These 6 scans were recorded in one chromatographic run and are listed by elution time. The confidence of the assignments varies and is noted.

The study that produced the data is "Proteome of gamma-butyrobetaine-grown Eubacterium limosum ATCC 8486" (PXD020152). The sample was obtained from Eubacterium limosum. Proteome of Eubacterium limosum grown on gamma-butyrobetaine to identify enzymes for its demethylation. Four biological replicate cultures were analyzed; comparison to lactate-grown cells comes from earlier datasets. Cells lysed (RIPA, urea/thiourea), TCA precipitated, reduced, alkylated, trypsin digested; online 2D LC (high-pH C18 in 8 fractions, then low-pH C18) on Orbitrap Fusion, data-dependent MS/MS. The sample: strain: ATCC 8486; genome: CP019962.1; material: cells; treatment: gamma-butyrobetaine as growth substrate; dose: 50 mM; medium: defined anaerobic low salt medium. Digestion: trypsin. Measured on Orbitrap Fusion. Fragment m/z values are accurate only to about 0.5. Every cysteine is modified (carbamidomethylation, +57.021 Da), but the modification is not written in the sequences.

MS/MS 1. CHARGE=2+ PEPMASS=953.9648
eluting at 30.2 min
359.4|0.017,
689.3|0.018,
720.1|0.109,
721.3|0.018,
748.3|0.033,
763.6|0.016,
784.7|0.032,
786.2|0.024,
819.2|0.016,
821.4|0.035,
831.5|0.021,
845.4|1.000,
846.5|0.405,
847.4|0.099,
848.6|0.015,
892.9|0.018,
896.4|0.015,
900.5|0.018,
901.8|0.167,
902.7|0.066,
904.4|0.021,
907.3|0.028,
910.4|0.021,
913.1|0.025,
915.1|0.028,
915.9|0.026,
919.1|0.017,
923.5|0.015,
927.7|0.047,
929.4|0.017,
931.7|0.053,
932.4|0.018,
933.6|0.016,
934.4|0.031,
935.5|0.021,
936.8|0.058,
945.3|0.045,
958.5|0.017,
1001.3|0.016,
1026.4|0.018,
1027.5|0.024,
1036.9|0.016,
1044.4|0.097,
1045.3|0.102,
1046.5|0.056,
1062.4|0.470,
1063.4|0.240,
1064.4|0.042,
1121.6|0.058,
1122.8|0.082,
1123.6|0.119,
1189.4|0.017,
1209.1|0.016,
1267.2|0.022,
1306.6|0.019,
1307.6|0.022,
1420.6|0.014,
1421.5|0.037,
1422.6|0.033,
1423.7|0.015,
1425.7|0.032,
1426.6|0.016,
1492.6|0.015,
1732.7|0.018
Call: LQDEN(deam)GQYIPPYEAIR 0.80 or LQ(deam)DENGQYIPPYEAIR 0.10 or LQDENGQ(deam)YIPPYEAIR 0.05
The fragments leave the site open.
Measured neutral mass: 1905.915 Da
Interpreted peaks (top candidate):
359.4|0.017 [?],
689.3|0.018 [?],
720.1|0.109 [?],
721.3|0.018 [?],
748.3|0.033 [y6],
763.6|0.016 [?],
784.7|0.032 [?],
786.2|0.024 [b7],
819.2|0.016 [?],
821.4|0.035 [?],
831.5|0.021 [?],
845.4|1.000 [y7],
846.5|0.405 [y7 isotope],
847.4|0.099 [?],
848.6|0.015 [?],
892.9|0.018 [?],
896.4|0.015 [?],
900.5|0.018 [?],
901.8|0.167 [?],
902.7|0.066 [?],
904.4|0.021 [?],
907.3|0.028 [?],
910.4|0.021 [?],
913.1|0.025 [?],
915.1|0.028 [?],
915.9|0.026 [?],
919.1|0.017 [?],
923.5|0.015 [?],
927.7|0.047 [?],
929.4|0.017 [?],
931.7|0.053 [?],
932.4|0.018 [?],
933.6|0.016 [?],
934.4|0.031 [?],
935.5|0.021 [?],
936.8|0.058 [?],
945.3|0.045 [?],
958.5|0.017 [?],
1001.3|0.016 [?],
1026.4|0.018 [?],
1027.5|0.024 [?],
1036.9|0.016 [?],
1044.4|0.097 [b9-H2O],
1045.3|0.102 [b9-NH3],
1046.5|0.056 [b9-NH3 isotope],
1062.4|0.470 [b9],
1063.4|0.240 [b9 isotope],
1064.4|0.042 [?],
1121.6|0.058 [y9],
1122.8|0.082 [?],
1123.6|0.119 [?],
1189.4|0.017 [?],
1209.1|0.016 [?],
1267.2|0.022 [?],
1306.6|0.019 [?],
1307.6|0.022 [?],
1420.6|0.014 [?],
1421.5|0.037 [y12],
1422.6|0.033 [y12 isotope],
1423.7|0.015 [?],
1425.7|0.032 [?],
1426.6|0.016 [?],
1492.6|0.015 [?],
1732.7|0.018 [?]

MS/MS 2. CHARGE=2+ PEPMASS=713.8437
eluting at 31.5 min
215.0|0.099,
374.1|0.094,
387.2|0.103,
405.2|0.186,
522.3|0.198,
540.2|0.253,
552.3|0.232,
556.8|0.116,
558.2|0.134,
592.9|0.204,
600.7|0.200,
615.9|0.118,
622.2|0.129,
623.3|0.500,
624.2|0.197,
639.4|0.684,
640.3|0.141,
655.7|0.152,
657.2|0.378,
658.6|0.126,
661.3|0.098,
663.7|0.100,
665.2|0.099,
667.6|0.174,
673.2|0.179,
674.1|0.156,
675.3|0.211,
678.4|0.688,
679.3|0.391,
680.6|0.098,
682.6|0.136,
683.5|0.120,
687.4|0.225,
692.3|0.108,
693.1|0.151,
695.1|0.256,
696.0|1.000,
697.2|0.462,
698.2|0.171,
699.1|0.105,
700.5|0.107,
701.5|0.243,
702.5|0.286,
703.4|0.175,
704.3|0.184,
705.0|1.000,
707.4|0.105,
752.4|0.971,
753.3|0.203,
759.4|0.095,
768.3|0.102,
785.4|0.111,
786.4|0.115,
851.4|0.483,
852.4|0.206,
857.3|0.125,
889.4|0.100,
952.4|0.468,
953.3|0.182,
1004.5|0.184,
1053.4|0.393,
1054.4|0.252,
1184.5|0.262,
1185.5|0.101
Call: ELMTTVEAFQ(deam)EK 0.95
Cleavages seen: 8 of 11 | Measured neutral mass: 1425.673 Da
Interpreted peaks:
215.0|0.099 [a2],
374.1|0.094 [b3],
387.2|0.103 [y3-H2O],
405.2|0.186 [y3],
522.3|0.198 [?],
540.2|0.253 [?],
552.3|0.232 [y4],
556.8|0.116 [?],
558.2|0.134 [b5-H2O],
592.9|0.204 [y10^2+],
600.7|0.200 [?],
615.9|0.118 [?],
622.2|0.129 [?],
623.3|0.500 [y5],
624.2|0.197 [y5 isotope],
639.4|0.684 [?],
640.3|0.141 [?],
655.7|0.152 [?],
657.2|0.378 [b6-H2O],
658.6|0.126 [?],
661.3|0.098 [?],
663.7|0.100 [?],
665.2|0.099 [?],
667.6|0.174 [?],
673.2|0.179 [?],
674.1|0.156 [?],
675.3|0.211 [b6],
678.4|0.688 [?],
679.3|0.391 [?],
680.6|0.098 [?],
682.6|0.136 [?],
683.5|0.120 [?],
687.4|0.225 [?],
692.3|0.108 [?],
693.1|0.151 [?],
695.1|0.256 [?],
696.0|1.000 [?],
697.2|0.462 [?],
698.2|0.171 [?],
699.1|0.105 [?],
700.5|0.107 [?],
701.5|0.243 [?],
702.5|0.286 [?],
703.4|0.175 [?],
704.3|0.184 [?],
705.0|1.000 [precursor-H2O^2+],
707.4|0.105 [?],
752.4|0.971 [y6],
753.3|0.203 [y6 isotope],
759.4|0.095 [?],
768.3|0.102 [?],
785.4|0.111 [?],
786.4|0.115 [b7-H2O],
851.4|0.483 [y7],
852.4|0.206 [y7 isotope],
857.3|0.125 [?],
889.4|0.100 [?],
952.4|0.468 [y8],
953.3|0.182 [y8 isotope],
1004.5|0.184 [b9-H2O],
1053.4|0.393 [y9],
1054.4|0.252 [y9 isotope],
1184.5|0.262 [y10],
1185.5|0.101 [y10 isotope]

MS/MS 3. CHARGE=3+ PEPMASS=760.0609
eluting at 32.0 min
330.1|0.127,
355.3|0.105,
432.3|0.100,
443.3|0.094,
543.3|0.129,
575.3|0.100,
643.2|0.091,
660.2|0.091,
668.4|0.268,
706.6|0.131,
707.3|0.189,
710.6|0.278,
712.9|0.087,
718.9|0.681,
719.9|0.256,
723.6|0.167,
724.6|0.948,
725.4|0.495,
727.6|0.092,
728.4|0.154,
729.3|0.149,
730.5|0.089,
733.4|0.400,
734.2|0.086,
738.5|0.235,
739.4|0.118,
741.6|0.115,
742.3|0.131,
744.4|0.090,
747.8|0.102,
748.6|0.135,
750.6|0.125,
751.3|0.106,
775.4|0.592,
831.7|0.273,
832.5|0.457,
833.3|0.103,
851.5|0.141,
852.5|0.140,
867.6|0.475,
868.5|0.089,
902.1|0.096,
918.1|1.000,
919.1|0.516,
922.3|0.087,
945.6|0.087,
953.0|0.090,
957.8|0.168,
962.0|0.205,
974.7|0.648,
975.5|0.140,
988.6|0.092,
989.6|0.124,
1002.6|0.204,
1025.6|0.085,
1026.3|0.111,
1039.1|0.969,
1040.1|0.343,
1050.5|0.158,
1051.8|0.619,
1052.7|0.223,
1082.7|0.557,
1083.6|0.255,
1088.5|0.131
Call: ISEITALITDDDANPEYIKR via the M+1 peak 0.99
Cleavages seen: 9 of 19 | Measured neutral mass: 2277.161 Da (M+1 peak)
Interpreted peaks:
330.1|0.127 [b3],
355.3|0.105 [?],
432.3|0.100 [?],
443.3|0.094 [b4],
543.3|0.129 [?],
575.3|0.100 [?],
643.2|0.091 [?],
660.2|0.091 [?],
668.4|0.268 [y11^2+],
706.6|0.131 [?],
707.3|0.189 [?],
710.6|0.278 [?],
712.9|0.087 [?],
718.9|0.681 [y12^2+],
719.9|0.256 [?],
723.6|0.167 [?],
724.6|0.948 [?],
725.4|0.495 [?],
727.6|0.092 [?],
728.4|0.154 [b7],
729.3|0.149 [?],
730.5|0.089 [?],
733.4|0.400 [?],
734.2|0.086 [?],
738.5|0.235 [?],
739.4|0.118 [?],
741.6|0.115 [?],
742.3|0.131 [?],
744.4|0.090 [?],
747.8|0.102 [?],
748.6|0.135 [?],
750.6|0.125 [?],
751.3|0.106 [?],
775.4|0.592 [y13^2+],
831.7|0.273 [?],
832.5|0.457 [?],
833.3|0.103 [?],
851.5|0.141 [?],
852.5|0.140 [?],
867.6|0.475 [y15^2+],
868.5|0.089 [?],
902.1|0.096 [?],
918.1|1.000 [y16^2+],
919.1|0.516 [?],
922.3|0.087 [?],
945.6|0.087 [?],
953.0|0.090 [?],
957.8|0.168 [?],
962.0|0.205 [?],
974.7|0.648 [y17^2+],
975.5|0.140 [?],
988.6|0.092 [?],
989.6|0.124 [?],
1002.6|0.204 [?],
1025.6|0.085 [?],
1026.3|0.111 [?],
1039.1|0.969 [y18^2+],
1040.1|0.343 [?],
1050.5|0.158 [?],
1051.8|0.619 [b19^2+],
1052.7|0.223 [?],
1082.7|0.557 [y19^2+],
1083.6|0.255 [?],
1088.5|0.131 [y9-NH3]

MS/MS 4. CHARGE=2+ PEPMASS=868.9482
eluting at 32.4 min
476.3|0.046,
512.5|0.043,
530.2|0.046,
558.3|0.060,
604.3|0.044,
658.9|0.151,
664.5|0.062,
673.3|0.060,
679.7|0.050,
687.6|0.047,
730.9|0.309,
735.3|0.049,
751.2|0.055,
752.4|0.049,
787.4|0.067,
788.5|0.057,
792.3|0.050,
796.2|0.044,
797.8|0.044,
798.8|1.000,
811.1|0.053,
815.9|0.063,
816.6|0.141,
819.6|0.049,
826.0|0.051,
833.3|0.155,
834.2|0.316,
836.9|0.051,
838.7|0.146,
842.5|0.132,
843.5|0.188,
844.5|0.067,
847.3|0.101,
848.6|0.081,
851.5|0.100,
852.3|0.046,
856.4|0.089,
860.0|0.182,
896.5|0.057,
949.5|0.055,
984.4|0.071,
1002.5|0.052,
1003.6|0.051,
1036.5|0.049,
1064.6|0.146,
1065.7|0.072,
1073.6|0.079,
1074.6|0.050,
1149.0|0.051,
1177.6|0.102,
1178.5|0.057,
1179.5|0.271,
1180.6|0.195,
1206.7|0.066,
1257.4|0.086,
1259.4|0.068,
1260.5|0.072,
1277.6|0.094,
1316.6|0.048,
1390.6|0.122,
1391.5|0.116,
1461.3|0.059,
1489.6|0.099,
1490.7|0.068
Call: YLSGHN(deam)DTLAGFLVTK 0.99
Cleavages seen: 10 of 15 | Measured neutral mass: 1735.882 Da
Interpreted peaks:
476.3|0.046 [?],
512.5|0.043 [?],
530.2|0.046 [a5],
558.3|0.060 [b5],
604.3|0.044 [?],
658.9|0.151 [y12^2+],
664.5|0.062 [y6],
673.3|0.060 [b6],
679.7|0.050 [?],
687.6|0.047 [?],
730.9|0.309 [y14^2+],
735.3|0.049 [y7],
751.2|0.055 [?],
752.4|0.049 [?],
787.4|0.067 [?],
788.5|0.057 [?],
792.3|0.050 [?],
796.2|0.044 [?],
797.8|0.044 [?],
798.8|1.000 [?],
811.1|0.053 [?],
815.9|0.063 [?],
816.6|0.141 [?],
819.6|0.049 [?],
826.0|0.051 [?],
833.3|0.155 [?],
834.2|0.316 [?],
836.9|0.051 [?],
838.7|0.146 [?],
842.5|0.132 [?],
843.5|0.188 [?],
844.5|0.067 [?],
847.3|0.101 [?],
848.6|0.081 [?],
851.5|0.100 [?],
852.3|0.046 [?],
856.4|0.089 [?],
860.0|0.182 [precursor-H2O^2+],
896.5|0.057 [?],
949.5|0.055 [y9],
984.4|0.071 [b9-H2O],
1002.5|0.052 [b9],
1003.6|0.051 [?],
1036.5|0.049 [?],
1064.6|0.146 [y10],
1065.7|0.072 [y10 isotope],
1073.6|0.079 [b10],
1074.6|0.050 [b10 isotope],
1149.0|0.051 [?],
1177.6|0.102 [?],
1178.5|0.057 [?],
1179.5|0.271 [y11],
1180.6|0.195 [y11 isotope],
1206.7|0.066 [?],
1257.4|0.086 [?],
1259.4|0.068 [?],
1260.5|0.072 [b12-NH3],
1277.6|0.094 [b12],
1316.6|0.048 [y12],
1390.6|0.122 [b13],
1391.5|0.116 [b13 isotope],
1461.3|0.059 [?],
1489.6|0.099 [b14],
1490.7|0.068 [b14 isotope]

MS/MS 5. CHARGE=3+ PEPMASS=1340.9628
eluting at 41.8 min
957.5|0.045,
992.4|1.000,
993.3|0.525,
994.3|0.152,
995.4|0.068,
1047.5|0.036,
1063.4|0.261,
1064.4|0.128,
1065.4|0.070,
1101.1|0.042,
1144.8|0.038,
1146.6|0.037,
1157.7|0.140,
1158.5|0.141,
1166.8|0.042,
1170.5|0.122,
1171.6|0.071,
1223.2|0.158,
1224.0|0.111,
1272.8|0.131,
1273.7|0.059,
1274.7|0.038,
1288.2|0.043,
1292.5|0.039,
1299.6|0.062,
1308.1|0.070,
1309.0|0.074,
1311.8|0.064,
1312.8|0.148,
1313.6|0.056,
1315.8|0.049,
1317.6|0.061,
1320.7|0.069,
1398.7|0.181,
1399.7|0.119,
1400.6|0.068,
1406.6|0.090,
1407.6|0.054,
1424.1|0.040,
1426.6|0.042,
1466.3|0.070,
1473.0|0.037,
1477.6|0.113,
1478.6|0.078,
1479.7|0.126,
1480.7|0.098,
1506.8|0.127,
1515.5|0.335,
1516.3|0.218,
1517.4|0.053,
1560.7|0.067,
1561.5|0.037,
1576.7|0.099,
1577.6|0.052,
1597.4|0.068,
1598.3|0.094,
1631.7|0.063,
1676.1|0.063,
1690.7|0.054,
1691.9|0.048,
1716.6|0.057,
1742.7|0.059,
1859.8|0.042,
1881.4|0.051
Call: VLNN(deam)VMGVENVDISCLDEDTIIVADDLAPSDTAQMDK 0.40 or VLN(deam)NVMGVENVDISCLDEDTIIVADDLAPSDTAQMDK 0.35 or VLNNVMGVEN(deam)VDISCLDEDTIIVADDLAPSDTAQMDK 0.10 or another sequence or form 0.15
The fragments leave the site open.
Measured neutral mass: 4019.867 Da
Interpreted peaks (top candidate):
957.5|0.045 [b9],
992.4|1.000 [y9],
993.3|0.525 [y9 isotope],
994.3|0.152 [?],
995.4|0.068 [?],
1047.5|0.036 [?],
1063.4|0.261 [y10],
1064.4|0.128 [y10 isotope],
1065.4|0.070 [?],
1101.1|0.042 [?],
1144.8|0.038 [?],
1146.6|0.037 [?],
1157.7|0.140 [b21-H2O^2+],
1158.5|0.141 [y11-H2O],
1166.8|0.042 [?],
1170.5|0.122 [b11],
1171.6|0.071 [b11 isotope],
1223.2|0.158 [b22^2+],
1224.0|0.111 [?],
1272.8|0.131 [b23^2+],
1273.7|0.059 [?],
1274.7|0.038 [?],
1288.2|0.043 [?],
1292.5|0.039 [?],
1299.6|0.062 [?],
1308.1|0.070 [b24^2+],
1309.0|0.074 [?],
1311.8|0.064 [?],
1312.8|0.148 [?],
1313.6|0.056 [?],
1315.8|0.049 [?],
1317.6|0.061 [?],
1320.7|0.069 [?],
1398.7|0.181 [b13],
1399.7|0.119 [b13 isotope],
1400.6|0.068 [?],
1406.6|0.090 [y13],
1407.6|0.054 [y13 isotope],
1424.1|0.040 [?],
1426.6|0.042 [?],
1466.3|0.070 [?],
1473.0|0.037 [?],
1477.6|0.113 [y14],
1478.6|0.078 [y14 isotope],
1479.7|0.126 [b27^2+],
1480.7|0.098 [?],
1506.8|0.127 [?],
1515.5|0.335 [b28^2+],
1516.3|0.218 [?],
1517.4|0.053 [?],
1560.7|0.067 [?],
1561.5|0.037 [?],
1576.7|0.099 [y15],
1577.6|0.052 [y15 isotope],
1597.4|0.068 [y29^2+],
1598.3|0.094 [b30-H2O^2+],
1631.7|0.063 [?],
1676.1|0.063 [?],
1690.7|0.054 [?],
1691.9|0.048 [?],
1716.6|0.057 [?],
1742.7|0.059 [?],
1859.8|0.042 [?],
1881.4|0.051 [?]

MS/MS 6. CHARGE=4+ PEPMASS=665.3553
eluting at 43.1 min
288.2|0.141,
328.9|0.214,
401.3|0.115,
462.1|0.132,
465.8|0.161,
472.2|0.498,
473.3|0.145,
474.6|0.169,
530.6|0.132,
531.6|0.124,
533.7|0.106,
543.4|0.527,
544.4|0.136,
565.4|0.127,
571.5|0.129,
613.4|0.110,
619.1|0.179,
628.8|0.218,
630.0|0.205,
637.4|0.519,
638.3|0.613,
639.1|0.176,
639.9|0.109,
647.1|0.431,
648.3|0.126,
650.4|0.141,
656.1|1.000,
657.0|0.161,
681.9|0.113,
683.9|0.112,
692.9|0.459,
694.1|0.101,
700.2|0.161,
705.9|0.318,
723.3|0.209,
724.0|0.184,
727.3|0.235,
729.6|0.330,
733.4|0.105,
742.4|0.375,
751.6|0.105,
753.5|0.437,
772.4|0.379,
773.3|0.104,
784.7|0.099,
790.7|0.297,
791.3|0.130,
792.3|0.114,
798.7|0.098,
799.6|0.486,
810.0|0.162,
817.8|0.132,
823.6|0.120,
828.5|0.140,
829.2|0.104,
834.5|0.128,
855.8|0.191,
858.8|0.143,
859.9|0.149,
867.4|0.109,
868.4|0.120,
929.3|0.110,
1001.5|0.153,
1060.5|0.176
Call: GFAEQAETIINVEQNATGQLAALLR via the M+1 peak 0.99
Cleavages seen: 10 of 24 | Measured neutral mass: 2657.392 Da (M+1 peak)
Interpreted peaks:
288.2|0.141 [y2],
328.9|0.214 [y6^2+],
401.3|0.115 [y3],
462.1|0.132 [?],
465.8|0.161 [?],
472.2|0.498 [y4],
473.3|0.145 [y4 isotope],
474.6|0.169 [?],
530.6|0.132 [?],
531.6|0.124 [?],
533.7|0.106 [?],
543.4|0.527 [y5],
544.4|0.136 [y5 isotope],
565.4|0.127 [?],
571.5|0.129 [?],
613.4|0.110 [?],
619.1|0.179 [?],
628.8|0.218 [?],
630.0|0.205 [?],
637.4|0.519 [b12^2+],
638.3|0.613 [y6-H2O],
639.1|0.176 [y6-H2O isotope],
639.9|0.109 [?],
647.1|0.431 [?],
648.3|0.126 [?],
650.4|0.141 [?],
656.1|1.000 [y6],
657.0|0.161 [y6 isotope],
681.9|0.113 [?],
683.9|0.112 [?],
692.9|0.459 [y13^2+],
694.1|0.101 [?],
700.2|0.161 [?],
705.9|0.318 [?],
723.3|0.209 [?],
724.0|0.184 [?],
727.3|0.235 [?],
729.6|0.330 [?],
733.4|0.105 [b7 or y14-H2O^2+],
742.4|0.375 [y14^2+],
751.6|0.105 [?],
753.5|0.437 [?],
772.4|0.379 [?],
773.3|0.104 [?],
784.7|0.099 [?],
790.7|0.297 [?],
791.3|0.130 [?],
792.3|0.114 [?],
798.7|0.098 [?],
799.6|0.486 [y15^2+],
810.0|0.162 [?],
817.8|0.132 [?],
823.6|0.120 [?],
828.5|0.140 [?],
829.2|0.104 [?],
834.5|0.128 [b8],
855.8|0.191 [y16^2+],
858.8|0.143 [?],
859.9|0.149 [?],
867.4|0.109 [?],
868.4|0.120 [?],
929.3|0.110 [?],
1001.5|0.153 [b19^2+],
1060.5|0.176 [b10]